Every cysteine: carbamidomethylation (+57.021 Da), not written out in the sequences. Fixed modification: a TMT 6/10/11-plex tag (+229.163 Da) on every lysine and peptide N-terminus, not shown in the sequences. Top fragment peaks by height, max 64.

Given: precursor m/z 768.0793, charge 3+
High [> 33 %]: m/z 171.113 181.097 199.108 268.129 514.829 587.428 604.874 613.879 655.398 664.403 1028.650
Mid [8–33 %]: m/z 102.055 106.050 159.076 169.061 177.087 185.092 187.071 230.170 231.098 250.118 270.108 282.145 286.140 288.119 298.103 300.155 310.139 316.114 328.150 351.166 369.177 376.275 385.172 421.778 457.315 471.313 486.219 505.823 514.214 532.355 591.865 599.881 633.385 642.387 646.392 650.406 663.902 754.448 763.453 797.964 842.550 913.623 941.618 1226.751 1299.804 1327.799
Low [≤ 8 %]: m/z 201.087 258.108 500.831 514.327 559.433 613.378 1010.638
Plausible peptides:
1. KPASVSPTTPTSPTEGEAS: 99%
Molecular formula: C93[13C]8H166N22[15N]2O36
Backbone bonds with an ion: 9 of 18
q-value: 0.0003
Measured neutral mass: 2301.216 Da
Residues the ladder does not order: P2-S4, P7-T8, P10-T11, S12-E17
Peak assignments: b9^2 664.403, b6^2 514.829, b8^2 613.879, b9-H2O^2 655.398, b1 587.428, internal PT-H2O 181.097, b6 1028.650, b8-H2O^2 604.874, internal SPT-H2O 268.129, internal PT 199.108, internal PT-CO 171.113, b5 941.618, internal EG 187.071, cleaved tag 230.170, internal PTE-H2O 310.139, b5^2 471.313, internal PTT-H2O 282.145, b9 1327.799, b11-H2O^2 754.448, b6-H2O^2 505.823, internal EGE-H2O 298.103, b4^2 421.778, b11^2 763.453, y2-H2O 159.076, y2 177.087, imm E 102.055, internal PTEGE 514.214, b4 842.550, internal SPT 286.140, internal PTE 328.150, b8 1226.751, y3-H2O 288.119, b12-H2O^2 797.964, internal PTEG 385.172, internal SP 185.092, a5 913.623, y1 106.050, internal TE 231.098, internal EG-H2O 169.061, a9 1299.804, internal PTT 300.155, internal EGE 316.114, a1 559.433, internal GEA 258.108, b6-H2O 1010.638, internal EA 201.087

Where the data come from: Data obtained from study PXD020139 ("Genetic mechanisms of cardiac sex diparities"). The biological source of the sample is Mus musculus. The sample: material: heart; mixed conditions: sexes and strains or genotypes in one TMT set; fraction: 3. Proteolytic enzyme: trypsin. Data were collected with HCD fragmentation on Q Exactive HF.